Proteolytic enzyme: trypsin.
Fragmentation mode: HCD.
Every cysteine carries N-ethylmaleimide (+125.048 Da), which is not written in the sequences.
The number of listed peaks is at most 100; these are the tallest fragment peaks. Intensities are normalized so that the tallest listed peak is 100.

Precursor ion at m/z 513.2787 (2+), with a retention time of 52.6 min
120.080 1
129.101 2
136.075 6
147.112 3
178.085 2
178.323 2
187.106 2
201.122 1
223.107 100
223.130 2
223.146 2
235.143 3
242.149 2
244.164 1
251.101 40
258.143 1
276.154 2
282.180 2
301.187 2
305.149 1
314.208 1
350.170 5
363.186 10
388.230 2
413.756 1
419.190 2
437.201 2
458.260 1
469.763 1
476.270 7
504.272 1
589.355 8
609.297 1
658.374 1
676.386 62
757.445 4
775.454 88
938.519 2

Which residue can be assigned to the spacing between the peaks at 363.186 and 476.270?
Difference 113.084, in line with leucine or isoleucine (L/I) (residue mass 113.084).

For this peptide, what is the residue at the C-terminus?
Lysine (K)

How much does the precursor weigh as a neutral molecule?
It comes to 1024.543 Da, via (m/z − 1.00728) × 2.

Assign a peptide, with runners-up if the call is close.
{"SYVSLLSEK": "99%"}

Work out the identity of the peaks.
147.112 y1+ +K | 276.154 y2+ +E | 363.186 y3+ +S | 476.270 y4+ +L | 589.355 y5+ +L | 676.386 y6+ +S | 775.454 y7+ +V | 388.230 y7++ | 938.519 y8+ +Y | 469.763 y8++ | 251.101 b2+ +SY | 350.170 b3+ +V | 437.201 b4+ +S | 129.101 y1-H2O+ | 258.143 y2-H2O+ | 458.260 y4-H2O+ | 658.374 y6-H2O+ | 757.445 y7-H2O+ | 419.190 b4-H2O+ | 223.107 a2+ | 504.272 precursor-H2O++ | 187.106 internal VS | 201.122 internal SL | 314.208 internal SLL | 136.075 imm Y